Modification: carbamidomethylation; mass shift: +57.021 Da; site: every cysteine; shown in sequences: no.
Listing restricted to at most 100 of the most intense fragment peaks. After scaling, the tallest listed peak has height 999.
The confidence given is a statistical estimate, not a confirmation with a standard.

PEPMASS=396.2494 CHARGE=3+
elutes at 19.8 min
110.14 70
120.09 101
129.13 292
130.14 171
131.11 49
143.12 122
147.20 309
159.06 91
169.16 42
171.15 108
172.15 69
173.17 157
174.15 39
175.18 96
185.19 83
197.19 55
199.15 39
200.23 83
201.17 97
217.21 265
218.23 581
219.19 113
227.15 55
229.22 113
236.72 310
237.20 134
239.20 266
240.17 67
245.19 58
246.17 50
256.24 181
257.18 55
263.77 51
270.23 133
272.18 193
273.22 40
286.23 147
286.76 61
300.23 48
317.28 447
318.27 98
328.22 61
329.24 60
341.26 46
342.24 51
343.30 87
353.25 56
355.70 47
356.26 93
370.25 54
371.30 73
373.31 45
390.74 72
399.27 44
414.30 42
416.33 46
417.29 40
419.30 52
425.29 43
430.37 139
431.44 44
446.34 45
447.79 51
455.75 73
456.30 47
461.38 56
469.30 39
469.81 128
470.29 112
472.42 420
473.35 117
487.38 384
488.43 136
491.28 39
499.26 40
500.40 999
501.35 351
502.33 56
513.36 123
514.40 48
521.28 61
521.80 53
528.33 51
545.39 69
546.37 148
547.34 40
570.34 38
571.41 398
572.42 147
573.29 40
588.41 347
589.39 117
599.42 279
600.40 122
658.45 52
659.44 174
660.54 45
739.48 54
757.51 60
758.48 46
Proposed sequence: VRPFVTGIVAK
Probability: 0.99
Also possible: -
Chemical formula: C56H95N15O13; Calculated monoisotopic mass: 1185.7234 Da; Mass error: +2.5 ppm; Bonds covered: 9 of 10; Protein: phenylalanine--tRNA ligase (Nmar_1488, A9A4T0); Protein positions: 95-105; Taxon: Nitrosopumilus maritimus
Ions assigned: 500.40: b4 | 218.23: y2 | 317.28: y3 | 487.38: y5 | 501.35: b4 M+1 | 588.41: y6 | 147.20: y1 | 599.42: b5 | 239.20: b2-NH3 | 256.24: b2 | 430.37: y4 | 488.43: y5 M+1 | 600.40: b5 M+1 | 589.39: y6 M+1 | 120.09: imm. F | 201.17: y2-NH3 | 200.23: y2-H2O | 757.51: b7 | 353.25: b3 | 431.44: y4 M+1

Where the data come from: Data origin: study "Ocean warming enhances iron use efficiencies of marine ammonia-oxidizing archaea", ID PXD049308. Source species: Nitrosopumilus maritimus SCM1. Conditions of this sample: strain: SCM1; material: whole cells; medium: trace metal clean medium with 1 mM ammonia. Cleavage enzyme: trypsin. Acquired on Orbitrap Fusion. Fragment m/z values are accurate only to about 0.5.